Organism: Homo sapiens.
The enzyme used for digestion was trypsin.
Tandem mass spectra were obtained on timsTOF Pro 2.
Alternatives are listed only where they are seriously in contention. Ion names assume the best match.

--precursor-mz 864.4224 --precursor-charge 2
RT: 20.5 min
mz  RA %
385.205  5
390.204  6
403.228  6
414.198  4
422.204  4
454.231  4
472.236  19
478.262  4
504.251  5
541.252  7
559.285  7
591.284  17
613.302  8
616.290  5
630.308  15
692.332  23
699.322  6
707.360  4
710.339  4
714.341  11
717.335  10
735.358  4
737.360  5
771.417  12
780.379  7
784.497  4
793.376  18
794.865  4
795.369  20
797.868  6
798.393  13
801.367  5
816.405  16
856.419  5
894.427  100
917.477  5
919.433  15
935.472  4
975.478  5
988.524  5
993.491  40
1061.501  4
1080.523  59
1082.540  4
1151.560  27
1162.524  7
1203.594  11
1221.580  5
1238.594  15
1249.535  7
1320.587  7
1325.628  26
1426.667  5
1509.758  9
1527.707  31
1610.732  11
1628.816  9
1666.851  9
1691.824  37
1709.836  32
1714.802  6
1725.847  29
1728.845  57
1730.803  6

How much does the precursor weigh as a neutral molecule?
It is 1726.830 Da, since (m/z − 1.00728) × 2 gives that value.

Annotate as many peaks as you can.
y4 at 390.204 | y5 at 504.251 | y6 at 591.284 | y7 at 692.332 | y8 at 793.376 | y9 at 894.427 | y10 at 993.491 | y11 at 1080.523 | y12 at 1151.560 | y13 at 1238.594 | y14 at 1325.628 | y15 at 1426.667 | y16 at 1527.707 | b8 at 735.358 | b10 at 935.472 | y10-H2O at 975.478 | y13-NH3 at 1221.580 | b4-H2O at 385.205 | b5-H2O at 472.236 | b7-H2O at 630.308 | b8-H2O at 717.335 | b9-H2O at 816.405 | a8 at 707.360

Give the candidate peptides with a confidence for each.
VTTTSSASVTTTSNASGR
ID confidence: 99%

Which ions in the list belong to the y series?
y4, y5, y6, y7, y8, y9, y10, y11, y12, y13, y14, y15 and y16.

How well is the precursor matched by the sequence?
Referenced to the computed m/z of 864.4239, the error is -1.8 ppm.